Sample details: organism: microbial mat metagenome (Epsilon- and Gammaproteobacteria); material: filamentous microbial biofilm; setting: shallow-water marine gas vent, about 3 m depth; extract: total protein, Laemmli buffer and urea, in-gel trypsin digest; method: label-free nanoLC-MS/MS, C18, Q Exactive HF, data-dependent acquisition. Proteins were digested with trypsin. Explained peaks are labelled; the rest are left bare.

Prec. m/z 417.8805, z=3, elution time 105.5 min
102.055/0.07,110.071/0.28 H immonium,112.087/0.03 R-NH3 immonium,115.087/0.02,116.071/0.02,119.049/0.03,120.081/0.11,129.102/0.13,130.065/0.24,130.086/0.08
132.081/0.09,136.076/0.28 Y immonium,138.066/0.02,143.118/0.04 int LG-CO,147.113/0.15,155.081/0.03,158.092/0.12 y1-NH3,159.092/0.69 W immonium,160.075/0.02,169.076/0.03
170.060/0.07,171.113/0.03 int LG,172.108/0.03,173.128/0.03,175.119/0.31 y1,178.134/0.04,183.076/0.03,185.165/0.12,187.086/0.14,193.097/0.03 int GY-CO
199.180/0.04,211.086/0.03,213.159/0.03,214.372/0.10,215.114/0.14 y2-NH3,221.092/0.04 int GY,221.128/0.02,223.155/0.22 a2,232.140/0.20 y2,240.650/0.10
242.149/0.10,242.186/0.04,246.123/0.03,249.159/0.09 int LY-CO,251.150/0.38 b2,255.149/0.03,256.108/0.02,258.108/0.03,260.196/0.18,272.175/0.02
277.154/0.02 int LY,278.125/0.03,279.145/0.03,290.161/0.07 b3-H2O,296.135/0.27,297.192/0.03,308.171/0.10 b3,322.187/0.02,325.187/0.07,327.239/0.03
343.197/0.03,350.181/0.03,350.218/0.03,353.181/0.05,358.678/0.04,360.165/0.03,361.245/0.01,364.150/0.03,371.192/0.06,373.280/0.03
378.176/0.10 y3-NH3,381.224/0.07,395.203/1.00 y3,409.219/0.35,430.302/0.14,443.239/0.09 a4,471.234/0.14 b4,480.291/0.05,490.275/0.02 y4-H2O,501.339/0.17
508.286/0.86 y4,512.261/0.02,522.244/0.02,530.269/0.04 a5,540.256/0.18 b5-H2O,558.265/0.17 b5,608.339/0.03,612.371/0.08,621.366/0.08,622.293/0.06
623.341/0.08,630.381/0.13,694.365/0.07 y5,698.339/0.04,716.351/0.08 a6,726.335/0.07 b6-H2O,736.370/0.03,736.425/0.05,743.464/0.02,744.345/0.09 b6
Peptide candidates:
#1 HLGYSWLYGR: 0.99
Mods: none
Calculated mass: 1250.6196 Da
Precursor mass error: +0.0 ppm
Share of listed intensity explained: 57%
Cleavage: one end was not made by the enzyme
Stretches of unproven order: H1-L2